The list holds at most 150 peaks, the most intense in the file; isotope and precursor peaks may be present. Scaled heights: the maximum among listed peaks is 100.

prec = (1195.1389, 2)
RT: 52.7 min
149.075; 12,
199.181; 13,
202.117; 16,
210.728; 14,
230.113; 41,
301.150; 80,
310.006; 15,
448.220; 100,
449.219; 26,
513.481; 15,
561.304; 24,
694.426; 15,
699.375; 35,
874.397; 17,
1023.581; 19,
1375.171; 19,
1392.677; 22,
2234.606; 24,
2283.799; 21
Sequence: (+57.02)-TAAFLLPILSQIYSDGPGEALR [tentative, 40%]
Peaks accounted for: 202.117 is a(2), 230.113 is b(2), 301.150 is b(3), 448.220 is b(4), 449.219 is b(4) isotope, 561.304 is b(5), 699.375 is y(7), 1392.677 is y(13)

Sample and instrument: The analysed material came from Homo sapiens. The sample: strain: U2OS; material: cells; genotype: stable expression of 3xFlag-tagged C3orf33; treatment: anti-Flag affinity purification; medium: DMEM high glucose with 10% FBS; extract: anti-Flag bead eluate (3xFlag peptide competition). The peptides come from proteins digested with trypsin. The instrument was Q Exactive.